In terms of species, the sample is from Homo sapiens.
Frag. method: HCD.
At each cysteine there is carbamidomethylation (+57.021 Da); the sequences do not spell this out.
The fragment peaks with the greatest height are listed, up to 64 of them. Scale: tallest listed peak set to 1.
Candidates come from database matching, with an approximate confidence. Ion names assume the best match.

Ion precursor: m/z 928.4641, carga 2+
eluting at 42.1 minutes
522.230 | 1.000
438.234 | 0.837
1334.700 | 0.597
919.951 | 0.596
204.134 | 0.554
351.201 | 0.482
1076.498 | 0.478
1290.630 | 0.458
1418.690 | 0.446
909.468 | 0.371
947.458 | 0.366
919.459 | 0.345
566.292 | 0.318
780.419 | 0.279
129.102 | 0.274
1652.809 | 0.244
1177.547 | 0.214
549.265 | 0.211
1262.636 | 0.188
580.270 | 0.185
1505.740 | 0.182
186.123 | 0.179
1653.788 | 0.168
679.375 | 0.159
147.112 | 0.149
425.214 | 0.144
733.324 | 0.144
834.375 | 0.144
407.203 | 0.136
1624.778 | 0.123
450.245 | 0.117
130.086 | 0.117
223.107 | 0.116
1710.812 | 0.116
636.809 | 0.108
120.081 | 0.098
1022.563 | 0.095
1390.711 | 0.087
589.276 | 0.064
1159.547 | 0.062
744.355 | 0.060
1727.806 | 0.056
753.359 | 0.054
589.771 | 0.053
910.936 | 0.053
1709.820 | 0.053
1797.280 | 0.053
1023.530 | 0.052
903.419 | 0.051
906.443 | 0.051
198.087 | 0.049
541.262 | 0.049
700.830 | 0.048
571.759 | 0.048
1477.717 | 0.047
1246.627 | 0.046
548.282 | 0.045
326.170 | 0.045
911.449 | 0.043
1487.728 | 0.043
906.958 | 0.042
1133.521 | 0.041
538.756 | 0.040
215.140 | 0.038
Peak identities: 147.11 = y1; 204.13 = y2; 351.20 = y3; 438.23 = y4; 566.29 = y5; 679.38 = y6; 780.42 = y7; 909.47 = y8; 1022.56 = y9; 1334.70 = y12; 407.20 = b3; 522.23 = b4; 733.32 = b6; 834.38 = b7; 947.46 = b8; 1076.50 = b9; 538.76 = b9^2+; 1177.55 = b10; 589.28 = b10^2+; 1290.63 = b11; 1418.69 = b12; 753.36 = b13^2+; 1652.81 = b14; 1709.82 = b15; 129.10 = y1-18; 130.09 = y1-17; 186.12 = y2-18; 548.28 = y5-18; 549.27 = y5-17; 1159.55 = b10-18; 580.27 = b10-18^2+; 636.81 = b11-18^2+; 1487.73 = b13-18; 744.36 = b13-18^2+; 223.11 = a2; 1262.64 = a11; 919.46 = precursor-18^2+; 919.95 = precursor-17^2+; 215.14 = internal TI; 120.08 = immonium F
Rank 1: SYRDPNTIETLQSFGK
Confidence in the match: 99%
Chemical formula: C81H126N22O28
Mass error: +1.3 ppm
Explained intensity: 85%
Bond coverage: 12 of 15
Organism: Homo sapiens